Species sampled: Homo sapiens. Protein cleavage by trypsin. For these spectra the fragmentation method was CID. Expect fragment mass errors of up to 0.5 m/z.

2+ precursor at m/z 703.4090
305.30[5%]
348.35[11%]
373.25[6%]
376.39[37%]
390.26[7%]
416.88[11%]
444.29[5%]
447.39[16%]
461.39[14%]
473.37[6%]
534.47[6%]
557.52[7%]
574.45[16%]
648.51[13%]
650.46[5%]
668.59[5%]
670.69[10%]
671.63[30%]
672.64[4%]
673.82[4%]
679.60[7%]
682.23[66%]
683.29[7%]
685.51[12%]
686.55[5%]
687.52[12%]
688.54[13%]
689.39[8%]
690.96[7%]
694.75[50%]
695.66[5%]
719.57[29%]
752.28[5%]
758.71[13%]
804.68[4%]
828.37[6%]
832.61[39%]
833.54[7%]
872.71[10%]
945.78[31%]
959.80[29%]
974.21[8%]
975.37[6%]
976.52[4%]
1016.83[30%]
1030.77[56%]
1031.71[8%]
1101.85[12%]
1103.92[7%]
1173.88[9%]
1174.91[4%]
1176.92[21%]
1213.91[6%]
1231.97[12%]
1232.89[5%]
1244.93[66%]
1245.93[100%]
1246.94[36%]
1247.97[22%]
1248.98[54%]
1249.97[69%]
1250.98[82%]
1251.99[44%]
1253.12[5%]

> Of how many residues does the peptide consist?
The peptide has 11 residues.

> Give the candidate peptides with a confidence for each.
[TMTpro]-AASNAILASQR
P(correct): 0.99

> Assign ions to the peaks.
* 348.35 = a1
* 373.25 = y3-NH3
* 376.39 = b1
* 390.26 = y3
* 444.29 = y4-NH3
* 447.39 = b2
* 461.39 = y4
* 534.47 = b3
* 557.52 = y5-NH3
* 574.45 = y5
* 648.51 = b4
* 687.52 = y6
* 694.75 = prec-H2O++
* 719.57 = b5
* 758.71 = y7
* 804.68 = a6
* 832.61 = b6
* 833.54 = b6 13C
* 872.71 = y8
* 945.78 = b7
* 959.80 = y9
* 1016.83 = b8
* 1030.77 = y10
* 1031.71 = y10 13C
* 1103.92 = b9
* 1213.91 = b10-H2O
* 1231.97 = b10
* 1232.89 = b10 13C

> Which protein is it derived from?
E3 ubiquitin-protein ligase DTX1 (DTX1, Q86Y01), residues 213 to 223.

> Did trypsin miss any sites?
No missed sites.